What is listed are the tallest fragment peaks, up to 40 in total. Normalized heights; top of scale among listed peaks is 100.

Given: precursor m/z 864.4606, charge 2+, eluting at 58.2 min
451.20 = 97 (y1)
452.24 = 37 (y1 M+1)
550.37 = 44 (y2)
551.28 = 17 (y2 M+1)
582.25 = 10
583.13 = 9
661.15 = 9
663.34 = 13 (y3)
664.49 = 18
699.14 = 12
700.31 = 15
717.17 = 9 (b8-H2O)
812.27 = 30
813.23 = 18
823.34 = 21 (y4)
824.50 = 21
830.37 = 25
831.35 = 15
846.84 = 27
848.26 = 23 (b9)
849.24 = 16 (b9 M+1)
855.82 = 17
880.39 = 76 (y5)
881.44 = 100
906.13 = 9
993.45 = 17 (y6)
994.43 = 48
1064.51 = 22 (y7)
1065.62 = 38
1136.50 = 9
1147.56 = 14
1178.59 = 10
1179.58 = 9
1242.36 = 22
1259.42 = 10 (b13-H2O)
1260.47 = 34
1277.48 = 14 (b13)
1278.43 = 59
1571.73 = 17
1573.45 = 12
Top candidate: STSESTAALGC(cam)LVK(tmtpro)
Confidence: 0.99
Alternative assignments: nothing close
Calculated monoisotopic mass: 1726.9096 Da
Share of listed intensity explained: 41%
Bonds covered: 7 of 13
Precursor neutral mass: 1726.907 Da

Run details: The biological source of the sample is Homo sapiens. The study asks how extracellular matrix remodelling in heart failure changes the RNA-binding protein hnRNPC, its localisation to the sarcomeric Z-disk, and alternative splicing. The proteomics part uses hnRNPC immunoprecipitation and TMT-labelled quantitative proteomics. The protein sample was treated with trypsin for digestion. Acquisition details: instrument Orbitrap Fusion Lumos, fragmentation CID. Fragment masses are of low resolution, good to about 0.5 m/z.